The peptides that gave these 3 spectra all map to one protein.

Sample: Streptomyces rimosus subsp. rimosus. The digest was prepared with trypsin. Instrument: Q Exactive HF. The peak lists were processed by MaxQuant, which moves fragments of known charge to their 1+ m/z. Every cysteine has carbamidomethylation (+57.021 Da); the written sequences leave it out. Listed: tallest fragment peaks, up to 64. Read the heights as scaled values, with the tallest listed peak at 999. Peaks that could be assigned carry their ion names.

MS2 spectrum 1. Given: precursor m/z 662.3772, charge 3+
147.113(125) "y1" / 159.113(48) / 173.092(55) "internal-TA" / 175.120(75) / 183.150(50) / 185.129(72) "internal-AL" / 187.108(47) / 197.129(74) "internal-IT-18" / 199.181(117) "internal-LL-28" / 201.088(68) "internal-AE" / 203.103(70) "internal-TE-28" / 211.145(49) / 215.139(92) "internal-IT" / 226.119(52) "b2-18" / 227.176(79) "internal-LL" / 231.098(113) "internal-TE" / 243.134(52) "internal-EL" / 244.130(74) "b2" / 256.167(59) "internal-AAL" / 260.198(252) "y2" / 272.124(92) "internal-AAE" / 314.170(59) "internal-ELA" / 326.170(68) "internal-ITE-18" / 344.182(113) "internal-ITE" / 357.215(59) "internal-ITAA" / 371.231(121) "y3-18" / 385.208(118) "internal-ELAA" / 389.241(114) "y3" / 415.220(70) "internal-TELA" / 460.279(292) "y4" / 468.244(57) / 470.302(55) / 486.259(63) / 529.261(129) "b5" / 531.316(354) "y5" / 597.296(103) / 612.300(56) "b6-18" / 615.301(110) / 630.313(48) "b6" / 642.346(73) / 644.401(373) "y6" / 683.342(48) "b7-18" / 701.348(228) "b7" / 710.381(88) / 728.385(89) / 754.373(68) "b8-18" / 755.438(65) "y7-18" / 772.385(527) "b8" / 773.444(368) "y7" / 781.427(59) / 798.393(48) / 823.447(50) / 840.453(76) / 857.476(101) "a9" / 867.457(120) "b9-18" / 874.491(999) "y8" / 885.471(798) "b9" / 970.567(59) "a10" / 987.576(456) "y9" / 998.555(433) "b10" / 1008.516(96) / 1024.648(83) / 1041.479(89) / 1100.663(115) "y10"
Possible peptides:
- DKDGITAALLITELAAELK, very strong

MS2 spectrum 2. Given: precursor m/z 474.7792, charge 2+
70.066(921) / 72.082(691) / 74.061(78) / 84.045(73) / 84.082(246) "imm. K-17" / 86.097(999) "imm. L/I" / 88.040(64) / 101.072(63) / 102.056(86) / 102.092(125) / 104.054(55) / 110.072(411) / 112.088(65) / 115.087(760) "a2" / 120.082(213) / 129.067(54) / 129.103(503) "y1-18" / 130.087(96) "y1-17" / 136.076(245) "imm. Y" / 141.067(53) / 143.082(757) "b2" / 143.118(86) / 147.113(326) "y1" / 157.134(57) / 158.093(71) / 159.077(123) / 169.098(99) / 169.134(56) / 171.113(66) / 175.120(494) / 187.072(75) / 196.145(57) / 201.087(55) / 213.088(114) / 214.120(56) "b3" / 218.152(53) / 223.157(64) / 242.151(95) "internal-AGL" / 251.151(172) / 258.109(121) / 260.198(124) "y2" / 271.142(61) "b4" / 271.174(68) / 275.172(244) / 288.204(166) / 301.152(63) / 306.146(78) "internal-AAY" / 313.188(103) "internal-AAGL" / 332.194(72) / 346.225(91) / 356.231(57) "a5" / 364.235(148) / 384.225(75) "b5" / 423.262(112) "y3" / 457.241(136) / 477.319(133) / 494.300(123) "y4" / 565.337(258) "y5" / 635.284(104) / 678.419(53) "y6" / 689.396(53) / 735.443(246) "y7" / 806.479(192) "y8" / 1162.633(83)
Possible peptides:
- AAAGLAAYLK, very strong

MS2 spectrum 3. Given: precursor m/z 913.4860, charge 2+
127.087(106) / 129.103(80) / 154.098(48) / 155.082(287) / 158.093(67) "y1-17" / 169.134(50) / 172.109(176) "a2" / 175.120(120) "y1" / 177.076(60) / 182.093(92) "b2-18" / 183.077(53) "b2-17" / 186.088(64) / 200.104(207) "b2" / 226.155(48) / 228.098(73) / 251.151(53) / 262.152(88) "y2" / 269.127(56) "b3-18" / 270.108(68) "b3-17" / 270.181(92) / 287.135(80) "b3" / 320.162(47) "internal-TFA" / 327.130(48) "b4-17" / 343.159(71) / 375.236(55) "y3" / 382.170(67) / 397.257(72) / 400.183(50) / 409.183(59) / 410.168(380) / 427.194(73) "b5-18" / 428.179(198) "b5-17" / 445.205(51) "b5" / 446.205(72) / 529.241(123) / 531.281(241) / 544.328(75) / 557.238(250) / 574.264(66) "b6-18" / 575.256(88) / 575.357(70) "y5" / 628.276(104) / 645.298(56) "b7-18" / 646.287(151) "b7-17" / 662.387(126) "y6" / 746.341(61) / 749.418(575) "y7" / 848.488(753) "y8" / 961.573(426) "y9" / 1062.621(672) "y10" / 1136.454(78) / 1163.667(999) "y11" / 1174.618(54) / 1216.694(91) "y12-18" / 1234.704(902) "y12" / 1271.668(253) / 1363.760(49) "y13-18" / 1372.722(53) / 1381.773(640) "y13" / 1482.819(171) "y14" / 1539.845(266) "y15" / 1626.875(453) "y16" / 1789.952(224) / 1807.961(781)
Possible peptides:
- QASGTFATTIVSSSLLSR, very strong

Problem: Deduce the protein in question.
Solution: Phosphomannomutase (SRIMR7_14780, A0ABY3Z1I0).

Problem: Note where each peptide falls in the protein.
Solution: AAAGLAAYLK (74-83), QASGTFATTIVSSSLLSR (336-353), DKDGITAALLITELAAELK (397-415).

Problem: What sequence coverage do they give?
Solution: The protein has 557 residues and they cover 47 of them (8%).